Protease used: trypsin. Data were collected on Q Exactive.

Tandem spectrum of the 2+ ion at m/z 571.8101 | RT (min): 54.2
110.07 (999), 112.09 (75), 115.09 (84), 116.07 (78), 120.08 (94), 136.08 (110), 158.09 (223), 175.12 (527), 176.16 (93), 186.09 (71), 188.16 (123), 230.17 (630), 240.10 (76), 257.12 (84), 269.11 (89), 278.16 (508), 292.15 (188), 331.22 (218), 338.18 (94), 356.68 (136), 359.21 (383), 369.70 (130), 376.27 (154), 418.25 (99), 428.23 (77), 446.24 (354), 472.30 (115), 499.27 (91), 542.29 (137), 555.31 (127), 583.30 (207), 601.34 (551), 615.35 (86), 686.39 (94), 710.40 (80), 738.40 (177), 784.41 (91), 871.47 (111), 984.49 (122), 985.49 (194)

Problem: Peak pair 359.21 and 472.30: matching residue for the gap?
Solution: The residue mass of leucine or isoleucine (L/I) is 113.08, which matches the gap of 113.09.

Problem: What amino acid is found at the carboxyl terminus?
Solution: R, arginine.

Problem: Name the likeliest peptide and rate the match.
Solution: [TMT6plex]-ELEHMVR
ID confidence: 0.90

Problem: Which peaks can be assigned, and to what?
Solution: 175.12: y1 +R, 542.29: y4 +HMV, 784.41: y6 +LE, 359.21: b1 +[TMT6plex]-E, 472.30: b2 +L, 601.34: b3 +E, 738.40: b4 +H, 369.70: b4++, 158.09: y1-NH3, 331.22: a1, 710.40: a4, 269.11: HM internal, 110.07: imm. H, 112.09: imm. R-NH3, 230.17: intact tag
Another precursor seems to contribute: [TMT6plex]-ESHEMGQALQQAR/3 at m/z 571.96, with 446.24: b2, 583.30: b3, 615.35: y5, 686.39: y6, 871.47: y8